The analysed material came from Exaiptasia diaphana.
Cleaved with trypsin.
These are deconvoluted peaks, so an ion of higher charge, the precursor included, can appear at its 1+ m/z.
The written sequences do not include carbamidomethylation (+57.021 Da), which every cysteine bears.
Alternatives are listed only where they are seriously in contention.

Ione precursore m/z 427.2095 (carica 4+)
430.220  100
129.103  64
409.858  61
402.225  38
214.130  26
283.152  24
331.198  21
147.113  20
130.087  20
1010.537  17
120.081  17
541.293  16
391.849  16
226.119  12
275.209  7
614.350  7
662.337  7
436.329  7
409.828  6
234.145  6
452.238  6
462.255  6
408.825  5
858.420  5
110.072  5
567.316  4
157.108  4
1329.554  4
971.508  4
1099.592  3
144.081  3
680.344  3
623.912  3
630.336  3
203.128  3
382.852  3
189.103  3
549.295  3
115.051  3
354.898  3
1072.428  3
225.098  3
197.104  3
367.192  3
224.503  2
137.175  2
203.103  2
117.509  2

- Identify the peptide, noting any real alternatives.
  RGS(ph)FPASHRPTTPSK
Estimated confidence: firm

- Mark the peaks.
  Imm-H = 110.07, Imm-F = 120.08, y(1)-18 = 129.10, y(1)-17 = 130.09, y(1) = 147.11, b(2)-17 = 197.10, int TT = 203.10, b(2) = 214.13, int SH = 225.10, y(2) = 234.15, b(3)-98 = 283.15, y(3) = 331.20, b(10)^3+ = 391.85, b(4)-98 = 430.22, int ASHR = 452.24, y(8)^2+ = 462.26, y(10)^2+ = 541.29, y(9) = 1010.54